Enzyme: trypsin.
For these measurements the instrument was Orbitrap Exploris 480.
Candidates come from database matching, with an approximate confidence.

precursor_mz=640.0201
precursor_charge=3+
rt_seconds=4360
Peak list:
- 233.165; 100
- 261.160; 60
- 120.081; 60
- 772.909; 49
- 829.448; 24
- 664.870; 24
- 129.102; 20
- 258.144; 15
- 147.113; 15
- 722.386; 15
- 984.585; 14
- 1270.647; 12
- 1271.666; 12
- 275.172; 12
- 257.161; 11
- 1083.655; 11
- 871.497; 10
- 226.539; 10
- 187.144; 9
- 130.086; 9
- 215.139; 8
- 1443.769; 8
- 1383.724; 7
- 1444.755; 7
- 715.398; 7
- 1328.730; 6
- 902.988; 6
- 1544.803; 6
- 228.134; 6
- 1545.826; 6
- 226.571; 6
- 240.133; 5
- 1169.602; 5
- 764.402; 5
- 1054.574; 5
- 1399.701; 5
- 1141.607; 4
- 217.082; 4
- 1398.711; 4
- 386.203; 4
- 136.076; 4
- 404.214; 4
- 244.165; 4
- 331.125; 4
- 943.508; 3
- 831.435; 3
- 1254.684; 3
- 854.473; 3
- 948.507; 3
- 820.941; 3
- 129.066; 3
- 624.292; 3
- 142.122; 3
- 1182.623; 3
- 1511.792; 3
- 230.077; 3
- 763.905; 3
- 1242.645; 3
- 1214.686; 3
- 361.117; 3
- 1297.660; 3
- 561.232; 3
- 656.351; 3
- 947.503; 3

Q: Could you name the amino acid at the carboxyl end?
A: K, lysine.

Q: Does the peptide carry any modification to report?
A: No modification to report.

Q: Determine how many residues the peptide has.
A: It contains 17 residues.

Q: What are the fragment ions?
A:
147.113,y1 +K
275.172,y2 +Q
404.214,y3 +E
715.398,y6 +PTL
871.497,y7 +R
984.585,y8 +I
1083.655,y9 +V
1214.686,y10 +M
1328.730,y12 +GG
664.870,y12^2
1443.769,y13 +D
722.386,y13^2
1544.803,y14 +T
772.909,y14^2
829.448,y15^2 +I
902.988,y16^2 +F
261.160,b2 +IF
129.102,y1-H2O
130.086,y1-NH3
257.161,y2-H2O
258.144,y2-NH3
386.203,y3-H2O
854.473,y7-NH3
1254.684,y11-NH3
656.351,y12-NH3^2
763.905,y14-H2O^2
764.402,y14-NH3^2
820.941,y15-NH3^2
233.165,a2
187.144,internal IT-CO
215.139,internal IT
217.082,internal TD
230.077,internal DGG
331.125,internal TDGG
361.117,internal DGGM
120.081,immonium F

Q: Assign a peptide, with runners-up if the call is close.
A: IFITDGGMVIRPTLEQK
Assignment confidence: 99%